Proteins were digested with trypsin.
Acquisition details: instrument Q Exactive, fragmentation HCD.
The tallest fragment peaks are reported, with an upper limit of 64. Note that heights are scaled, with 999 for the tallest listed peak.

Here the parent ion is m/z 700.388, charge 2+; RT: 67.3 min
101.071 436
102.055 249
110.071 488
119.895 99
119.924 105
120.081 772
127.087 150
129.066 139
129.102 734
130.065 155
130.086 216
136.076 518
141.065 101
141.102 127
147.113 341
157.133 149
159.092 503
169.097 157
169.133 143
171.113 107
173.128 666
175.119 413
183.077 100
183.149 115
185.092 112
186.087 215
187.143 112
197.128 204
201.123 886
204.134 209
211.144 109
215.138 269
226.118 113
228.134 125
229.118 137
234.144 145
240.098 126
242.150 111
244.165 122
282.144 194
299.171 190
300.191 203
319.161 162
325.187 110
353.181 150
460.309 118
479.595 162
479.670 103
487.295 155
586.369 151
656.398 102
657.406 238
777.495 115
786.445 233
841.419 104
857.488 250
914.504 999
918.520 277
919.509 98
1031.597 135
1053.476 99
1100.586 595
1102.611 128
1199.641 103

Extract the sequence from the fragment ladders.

The precursor has m/z 700.388 and charge 2+, which gives a neutral mass of 1398.761 Da.

Take water plus a proton (19.018) as the start and read the y series from the C-terminus:
y1 175.119: +156.101 = R
y(n) 487.295: +312.176 = an unassigned stretch
y(n) 586.369: +99.074 = V
y(n) 657.406: +71.037 = A
y(n) 786.445: +129.039 = E
y(n) 857.488: +71.043 = A
y(n) 914.504: +57.016 = G
y(n) 1100.586: +186.082 = W
y(n) 1199.641: +99.055 = V
Interval from the last y ion to the full peptide (MH+): 200.13 = a mass that would fit L/I + S, or T + V

b ladder, read from the N-terminal end, beginning with a proton (1.007):
b2 201.123: +200.116 = a mass that would fit L/I + S, or T + V
b3 300.191: +99.068 = V

Result: <200.116>VWGAEAV<312.176>R, incomplete where a mass is shown.

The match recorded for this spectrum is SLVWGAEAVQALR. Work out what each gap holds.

200.116 = SL (calculated 200.116)
312.176 = QAL (calculated 312.180)
The whole peptide comes to 1398.762 Da, against 1398.761 measured.

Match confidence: 99%
Fragment assignments:
175.119	y1
487.295	y4
586.369	y5
657.406	y6
786.445	y7
857.488	y8
914.504	y9
1100.586	y10
1199.641	y11
201.123	b2
300.191	b3
173.128	a2
299.171	internal AVQ
101.071	immonium Q
102.055	immonium E
159.092	immonium W